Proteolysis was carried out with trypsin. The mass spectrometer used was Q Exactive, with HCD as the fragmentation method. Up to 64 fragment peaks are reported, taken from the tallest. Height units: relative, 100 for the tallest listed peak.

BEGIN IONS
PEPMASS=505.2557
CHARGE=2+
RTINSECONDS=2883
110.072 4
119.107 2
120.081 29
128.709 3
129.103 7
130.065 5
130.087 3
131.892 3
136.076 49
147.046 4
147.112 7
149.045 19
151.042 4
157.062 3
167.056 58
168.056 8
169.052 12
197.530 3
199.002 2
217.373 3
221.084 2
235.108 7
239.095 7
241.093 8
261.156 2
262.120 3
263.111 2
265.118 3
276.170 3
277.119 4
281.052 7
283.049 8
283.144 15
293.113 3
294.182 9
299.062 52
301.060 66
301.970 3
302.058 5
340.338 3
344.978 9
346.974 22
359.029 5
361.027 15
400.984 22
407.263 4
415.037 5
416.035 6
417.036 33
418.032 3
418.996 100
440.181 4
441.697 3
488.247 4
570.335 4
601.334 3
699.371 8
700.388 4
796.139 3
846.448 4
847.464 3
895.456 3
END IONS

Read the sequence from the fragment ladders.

Converting the precursor at m/z 505.2557 (2+) to neutral mass gives 1008.497 Da.

The y series is read from the C-terminus and starts from water plus a proton (19.018):
y1 147.112: +128.094 = K
y2 294.182: +147.070 = F
y3 407.263: +113.081 = L/I
y4 570.335: +163.072 = Y
y5 699.371: +129.036 = E
y6 846.448: +147.077 = F
Whole peptide (MH+) minus the last y ion: 163.06 = Y

The sequence assigned to this spectrum is YFEYLFK, and its computed mass is 1008.496 Da. These steps cannot tell L from I.

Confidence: confident
What each peak is:
- y1, 147.112
- y2, 294.182
- y3, 407.263
- y4, 570.335
- y5, 699.371
- y6, 846.448
- b3, 440.181
- y1-H2O, 129.103
- y1-NH3, 130.087
- y2-H2O, 276.170
- a2, 283.144
- imm. F, 120.081
- imm. Y, 136.076